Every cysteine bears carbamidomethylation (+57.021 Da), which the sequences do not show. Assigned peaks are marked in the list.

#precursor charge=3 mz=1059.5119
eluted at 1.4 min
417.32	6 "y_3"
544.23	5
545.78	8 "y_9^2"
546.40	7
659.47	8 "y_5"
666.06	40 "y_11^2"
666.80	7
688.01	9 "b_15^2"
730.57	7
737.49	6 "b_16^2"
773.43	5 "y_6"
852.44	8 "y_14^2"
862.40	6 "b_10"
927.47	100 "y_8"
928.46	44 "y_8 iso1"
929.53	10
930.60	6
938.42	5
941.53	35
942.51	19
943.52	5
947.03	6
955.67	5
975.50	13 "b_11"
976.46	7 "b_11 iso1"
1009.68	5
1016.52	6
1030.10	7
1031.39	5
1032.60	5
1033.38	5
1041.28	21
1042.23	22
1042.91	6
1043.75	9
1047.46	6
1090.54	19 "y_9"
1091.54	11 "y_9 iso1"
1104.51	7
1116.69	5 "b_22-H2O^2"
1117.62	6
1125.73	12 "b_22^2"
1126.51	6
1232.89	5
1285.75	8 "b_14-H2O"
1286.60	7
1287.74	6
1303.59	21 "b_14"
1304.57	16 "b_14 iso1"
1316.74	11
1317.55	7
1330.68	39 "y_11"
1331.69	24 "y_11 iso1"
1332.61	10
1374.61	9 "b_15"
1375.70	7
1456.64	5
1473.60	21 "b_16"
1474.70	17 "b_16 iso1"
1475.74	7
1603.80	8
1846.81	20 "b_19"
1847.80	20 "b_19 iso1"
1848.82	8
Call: VAAGAGASNYINTIAVEDEPE[+14.0157]YPGNLELER (0.40)

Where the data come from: Cleaved with trypsin. Which instrument? LTQ Orbitrap Velos. Fragment tolerance: 0.5 m/z.